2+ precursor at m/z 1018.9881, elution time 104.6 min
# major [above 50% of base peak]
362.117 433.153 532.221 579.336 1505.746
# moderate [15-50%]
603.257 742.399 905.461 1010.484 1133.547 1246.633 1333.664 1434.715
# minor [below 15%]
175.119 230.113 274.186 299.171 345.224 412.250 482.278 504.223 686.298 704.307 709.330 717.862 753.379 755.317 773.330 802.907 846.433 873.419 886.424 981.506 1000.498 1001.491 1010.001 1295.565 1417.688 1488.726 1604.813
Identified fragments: {"y1 +R": 175.119, "y2 +V": 274.186, "y3 +A": 345.224, "y4 +H": 482.278, "y5 +P": 579.336, "y6 +Y": 742.399, "y7 +Y": 905.461, "y9 +NN": 1133.547, "y10 +L": 1246.633, "y11 +S": 1333.664, "y12 +T": 1434.715, "y12(2+)": 717.862, "y13 +A": 1505.746, "y13(2+)": 753.379, "y14 +V": 1604.813, "y14(2+)": 802.907, "b3 +C[Pyro-carbamidomethyl]FA": 362.117, "b4 +A": 433.153, "b5 +V": 532.221, "b6 +A": 603.257, "b7 +T": 704.307, "b12": 1295.565, "y12-NH3": 1417.688, "y13-NH3": 1488.726, "b7-H2O": 686.298, "b8-H2O": 773.330, "a5": 504.223}
Ranking:
  C[Pyro-carbamidomethyl]FAAVATSLNNYYPHAVR, probability 70%
  another sequence or form, probability 30%
Observed mass: 2035.962 Da

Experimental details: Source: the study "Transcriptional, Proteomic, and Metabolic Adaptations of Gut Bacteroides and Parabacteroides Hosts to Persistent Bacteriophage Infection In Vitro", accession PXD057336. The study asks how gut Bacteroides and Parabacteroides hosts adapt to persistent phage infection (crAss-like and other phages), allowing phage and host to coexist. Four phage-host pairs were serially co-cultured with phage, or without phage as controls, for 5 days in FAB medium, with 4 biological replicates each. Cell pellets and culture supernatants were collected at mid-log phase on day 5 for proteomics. Digestion enzyme: trypsin. The peptide ions were fragmented by HCD; the mass spectrometer was Orbitrap Exploris 480.